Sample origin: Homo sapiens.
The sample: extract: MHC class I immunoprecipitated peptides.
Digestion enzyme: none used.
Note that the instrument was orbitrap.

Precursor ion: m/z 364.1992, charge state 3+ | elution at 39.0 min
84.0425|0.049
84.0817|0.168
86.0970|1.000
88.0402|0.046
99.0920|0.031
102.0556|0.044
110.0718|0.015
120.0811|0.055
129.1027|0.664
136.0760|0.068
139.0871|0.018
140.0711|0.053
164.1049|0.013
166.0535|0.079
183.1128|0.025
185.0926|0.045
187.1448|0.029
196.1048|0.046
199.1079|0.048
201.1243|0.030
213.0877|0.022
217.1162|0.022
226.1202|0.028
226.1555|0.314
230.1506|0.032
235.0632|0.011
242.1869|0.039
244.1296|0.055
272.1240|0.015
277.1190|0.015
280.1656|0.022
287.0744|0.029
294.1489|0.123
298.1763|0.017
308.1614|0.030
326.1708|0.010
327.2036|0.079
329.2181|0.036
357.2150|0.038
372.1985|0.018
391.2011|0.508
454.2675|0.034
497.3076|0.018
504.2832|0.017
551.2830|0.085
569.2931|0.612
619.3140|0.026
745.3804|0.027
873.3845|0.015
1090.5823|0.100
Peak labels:
ion	m/z
imm K-NH3	84.08
imm L/I	86.10
imm D	88.04
a1	102.06
y3-CH4SO++	164.10
y1	166.05
y3++	196.10
b2-H2O	213.09
internal PK	226.16
y2-CH4SO	230.15
internal IK	242.19
internal KD	244.13
y2-NH3	277.12
y2	294.15
b3-H2O	326.17
y3-CH4SO	327.20
internal IKD	357.22
y3	391.20
b4-H2O	454.27
y4	504.28
b5-H2O	569.29
y5	619.31
precursor	1090.58
ID: ETIKDLPKM(ox) (99%)
PTMs: oxidation on M9 | Formula: C47H83N11O16S | Calculated monoisotopic mass: 1089.5740 Da | Explained intensity: 69% | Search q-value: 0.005 | Protein's organism: Homo sapiens | Observed mass: 1089.576 Da | Order taken from the database: E1-K4